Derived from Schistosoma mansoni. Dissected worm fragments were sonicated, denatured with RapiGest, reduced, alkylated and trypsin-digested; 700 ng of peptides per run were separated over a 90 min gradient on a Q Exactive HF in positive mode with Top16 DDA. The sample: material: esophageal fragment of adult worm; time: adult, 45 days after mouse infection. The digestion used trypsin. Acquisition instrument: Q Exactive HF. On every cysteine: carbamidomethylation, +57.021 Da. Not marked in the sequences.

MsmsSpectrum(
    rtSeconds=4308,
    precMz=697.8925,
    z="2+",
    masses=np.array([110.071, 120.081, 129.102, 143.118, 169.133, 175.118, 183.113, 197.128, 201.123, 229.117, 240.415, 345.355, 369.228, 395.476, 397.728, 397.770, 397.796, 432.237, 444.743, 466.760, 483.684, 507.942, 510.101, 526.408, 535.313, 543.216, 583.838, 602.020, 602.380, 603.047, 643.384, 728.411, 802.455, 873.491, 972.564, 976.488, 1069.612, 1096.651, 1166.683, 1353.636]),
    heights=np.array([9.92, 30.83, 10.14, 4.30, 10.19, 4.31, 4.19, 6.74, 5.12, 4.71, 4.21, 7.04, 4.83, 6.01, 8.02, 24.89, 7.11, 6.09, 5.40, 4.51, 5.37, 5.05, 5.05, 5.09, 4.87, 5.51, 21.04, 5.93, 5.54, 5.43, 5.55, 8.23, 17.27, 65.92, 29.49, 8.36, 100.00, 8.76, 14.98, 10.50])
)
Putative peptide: DLPPVAGSIIWAR 99%
Calculated mass: 1393.7718 Da | Precursor error: -1.0 ppm | Intensity explained: 59% | Bond coverage: 7 of 12 | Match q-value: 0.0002 | Residues whose order the peaks leave open: D1-L2, G7-I10, W11-A12
Ions assigned: y10 = 1069.612, y8 = 873.491, y9 = 972.564, y11²⁺ = 583.838, y7 = 802.455, y11 = 1166.683, internal PV-CO = 169.133, y6-NH3 = 728.411, internal PV = 197.128, y3 = 432.237, a2 = 201.123, y10²⁺ = 535.313, b2 = 229.117, y1 = 175.118